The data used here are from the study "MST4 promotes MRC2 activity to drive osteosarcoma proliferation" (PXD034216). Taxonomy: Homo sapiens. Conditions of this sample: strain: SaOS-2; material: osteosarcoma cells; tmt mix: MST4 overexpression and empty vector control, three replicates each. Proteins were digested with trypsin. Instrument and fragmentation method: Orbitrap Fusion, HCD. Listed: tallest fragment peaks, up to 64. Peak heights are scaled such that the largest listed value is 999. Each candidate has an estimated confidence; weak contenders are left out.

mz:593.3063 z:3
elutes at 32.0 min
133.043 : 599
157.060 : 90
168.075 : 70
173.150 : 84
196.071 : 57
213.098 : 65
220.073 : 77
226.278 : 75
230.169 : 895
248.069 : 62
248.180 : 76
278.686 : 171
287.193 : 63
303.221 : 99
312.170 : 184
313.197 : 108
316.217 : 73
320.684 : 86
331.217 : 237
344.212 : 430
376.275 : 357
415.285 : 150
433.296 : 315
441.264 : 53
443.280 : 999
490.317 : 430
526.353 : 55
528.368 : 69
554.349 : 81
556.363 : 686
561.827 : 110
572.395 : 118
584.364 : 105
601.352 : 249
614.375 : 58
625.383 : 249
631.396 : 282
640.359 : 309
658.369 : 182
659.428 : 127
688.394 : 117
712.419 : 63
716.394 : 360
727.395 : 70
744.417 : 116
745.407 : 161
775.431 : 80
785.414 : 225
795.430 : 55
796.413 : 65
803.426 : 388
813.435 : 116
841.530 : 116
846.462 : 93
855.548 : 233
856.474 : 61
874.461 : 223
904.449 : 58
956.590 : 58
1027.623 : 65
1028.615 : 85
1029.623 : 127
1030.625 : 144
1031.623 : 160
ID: (+229.16)-NVLC(+57.02)SAC(+57.02)S(-18.01)GQGGK(+229.16), probability 0.85; or something unlisted, probability 0.15
Mods: a TMT 6/10/11-plex tag on the N-terminus, carbamidomethylation on C4, carbamidomethylation on C7, dehydration on S8 and a TMT 6/10/11-plex tag on K13
Theoretical neutral mass: 1776.9017 Da
Precursor error: -2.6 ppm
Order taken from the database: S8-Q10
Fragment ions:
- y1, 376.275
- y2, 433.296
- y3, 490.317
- y6, 744.417
- y7, 904.449
- b1, 344.212
- b2, 443.280
- b3, 556.363
- b4, 716.394
- b5, 803.426
- b6, 874.461
- y4-NH3, 601.352
- y5-NH3, 658.369
- y6-NH3, 727.395
- b5-H2O, 785.414
- a1, 316.217
- a2, 415.285
- a3, 528.368
- a5, 775.431
- int. C(+57.02)S-CO, 220.073
- int. C(+57.02)S, 248.069
- Imm-C(cam), 133.043
- whole tag, 230.169